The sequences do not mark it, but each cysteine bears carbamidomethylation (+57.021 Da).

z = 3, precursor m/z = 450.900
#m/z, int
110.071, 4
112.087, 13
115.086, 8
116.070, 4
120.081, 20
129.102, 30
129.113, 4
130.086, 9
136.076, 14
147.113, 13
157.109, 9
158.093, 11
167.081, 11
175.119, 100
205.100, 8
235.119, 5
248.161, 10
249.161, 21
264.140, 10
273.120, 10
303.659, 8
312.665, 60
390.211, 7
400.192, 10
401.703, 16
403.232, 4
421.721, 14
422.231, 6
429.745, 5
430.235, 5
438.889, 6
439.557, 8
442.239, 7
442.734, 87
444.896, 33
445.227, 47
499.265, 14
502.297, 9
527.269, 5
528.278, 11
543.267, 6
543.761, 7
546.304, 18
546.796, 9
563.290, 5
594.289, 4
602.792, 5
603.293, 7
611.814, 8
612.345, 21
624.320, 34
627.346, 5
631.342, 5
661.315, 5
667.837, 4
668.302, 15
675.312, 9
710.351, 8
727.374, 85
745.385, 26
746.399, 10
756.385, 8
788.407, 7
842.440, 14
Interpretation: QMFRPGKEETK
Confidence: very likely
Chemical formula: C58H95N17O18S; Intensity explained: 24%; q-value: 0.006; Protein match: Synaptopodin 2-like protein (Synpo2l, Q8BWB1); Residues: 632-642; Neutral mass: 1349.678 Da
Ion assignments: 147.113 -> y1 | 248.161 -> y2 | 788.407 -> y7 | 546.304 -> y9(2+) | 611.814 -> y10(2+) | 602.792 -> b10(2+) | 129.102 -> y1-H2O | 130.086 -> y1-NH3 | 116.070 -> y2-NH3(2+) | 603.293 -> y10-NH3(2+) | 543.267 -> b9-H2O(2+) | 543.761 -> b9-NH3(2+) | 594.289 -> b10-NH3(2+) | 444.896 -> parent-H2O(3+) | 445.227 -> parent-NH3(3+) | 112.087 -> immonium R-NH3 | 120.081 -> immonium F | 129.113 -> immonium R

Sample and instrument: The biological source of the sample is Mus musculus. The study asks how loss of TNFα in muscle affects myoblast differentiation and which proteins in the TNFα pathway change. Primary myoblasts from floxed control and TNFα conditional knockout mice were differentiated for 2 days, and their nuclear and cytoplasmic proteins were profiled separately. Conditions of this sample: material: primary myoblasts; genotype: floxed control (Tnf flox); time: 2 days differentiation; extract: nuclear protein fraction. Protease used: trypsin. Fragmentation was carried out by HCD, with Orbitrap Exploris 480 as the instrument.